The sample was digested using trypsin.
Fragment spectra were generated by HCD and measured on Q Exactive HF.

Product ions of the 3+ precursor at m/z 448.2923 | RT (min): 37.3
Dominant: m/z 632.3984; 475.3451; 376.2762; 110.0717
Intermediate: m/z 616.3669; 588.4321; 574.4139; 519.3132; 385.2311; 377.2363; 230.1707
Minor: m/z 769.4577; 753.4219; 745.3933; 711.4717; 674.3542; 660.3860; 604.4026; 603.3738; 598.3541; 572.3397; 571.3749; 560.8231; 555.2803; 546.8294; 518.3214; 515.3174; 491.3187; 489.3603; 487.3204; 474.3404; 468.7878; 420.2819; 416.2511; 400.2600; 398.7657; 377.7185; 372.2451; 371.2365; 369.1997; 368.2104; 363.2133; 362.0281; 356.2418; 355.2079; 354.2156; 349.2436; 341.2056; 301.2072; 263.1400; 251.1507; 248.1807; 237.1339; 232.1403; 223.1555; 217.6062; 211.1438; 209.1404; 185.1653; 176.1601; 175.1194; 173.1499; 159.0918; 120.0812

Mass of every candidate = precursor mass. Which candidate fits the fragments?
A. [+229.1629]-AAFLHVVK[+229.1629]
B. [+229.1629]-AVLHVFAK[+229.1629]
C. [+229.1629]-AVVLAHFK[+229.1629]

Choose A, [+229.1629]-AAFLHVVK[+229.1629]. The b and y ion matches total 11 for A, 2 for B and 2 for C.

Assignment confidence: confident
Labelled peaks:
110.07	H immonium
120.08	F immonium
209.14	int(HV-CO)
223.16	int(LH-CO)
230.17	intact tag
237.13	int(HV)
251.15	int(LH)
301.21	b1
356.24	y4(2+)
372.25	b2
376.28	y1
385.23	b5(2+)
475.35	y2
491.32	a3
519.31	b3
574.41	y3
604.40	a4
632.40	b4
711.47	y4
769.46	b5